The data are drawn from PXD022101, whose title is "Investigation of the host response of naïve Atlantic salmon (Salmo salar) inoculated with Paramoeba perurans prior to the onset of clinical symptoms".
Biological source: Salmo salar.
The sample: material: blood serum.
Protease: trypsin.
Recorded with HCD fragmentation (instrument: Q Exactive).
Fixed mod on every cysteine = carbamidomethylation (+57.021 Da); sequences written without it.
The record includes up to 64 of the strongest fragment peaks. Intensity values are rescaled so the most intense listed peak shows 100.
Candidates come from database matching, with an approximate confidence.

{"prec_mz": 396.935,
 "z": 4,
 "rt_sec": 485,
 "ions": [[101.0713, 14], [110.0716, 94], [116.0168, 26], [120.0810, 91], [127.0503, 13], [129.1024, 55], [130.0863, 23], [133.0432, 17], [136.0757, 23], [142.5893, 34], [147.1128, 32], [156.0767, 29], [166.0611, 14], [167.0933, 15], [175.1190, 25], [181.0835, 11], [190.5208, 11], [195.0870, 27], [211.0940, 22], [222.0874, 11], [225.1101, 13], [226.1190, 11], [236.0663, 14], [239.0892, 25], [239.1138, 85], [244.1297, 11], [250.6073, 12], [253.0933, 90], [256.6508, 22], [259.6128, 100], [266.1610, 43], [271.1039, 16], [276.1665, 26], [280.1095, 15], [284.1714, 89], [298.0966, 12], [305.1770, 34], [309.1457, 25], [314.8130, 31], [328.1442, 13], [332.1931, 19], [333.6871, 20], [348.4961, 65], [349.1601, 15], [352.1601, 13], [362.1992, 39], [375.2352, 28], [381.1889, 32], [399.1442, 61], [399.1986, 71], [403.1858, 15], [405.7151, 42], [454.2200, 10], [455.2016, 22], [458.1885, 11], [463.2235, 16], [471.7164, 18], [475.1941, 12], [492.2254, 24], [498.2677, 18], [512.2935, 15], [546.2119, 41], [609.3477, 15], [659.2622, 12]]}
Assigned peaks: 175.1190 = y1 +R, 276.1665 = y2 +T, 375.2352 = y3 +V, 512.2935 = y4 +H, 256.6508 = y4(2+), 609.3477 = y5 +P, 305.1770 = y5(2+), 333.6871 = y6(2+) +G, 362.1992 = y7(2+) +G, 405.7151 = y8(2+) +S, 463.2235 = y9(2+) +D, 244.1297 = b2 +KD, 475.1941 = b4 +AC, 454.2200 = y9-18(2+), 226.1190 = b2-18, 349.1601 = int. GGPH, 101.0713 = imm Q, 110.0716 = imm H, 133.0432 = imm C(cam)
Sequence: KDACQGDSGGPHVTR
Confidence: high
Monoisotopic mass: 1583.7111 Da | Intensity explained: 24% | Bonds covered: 11 of 14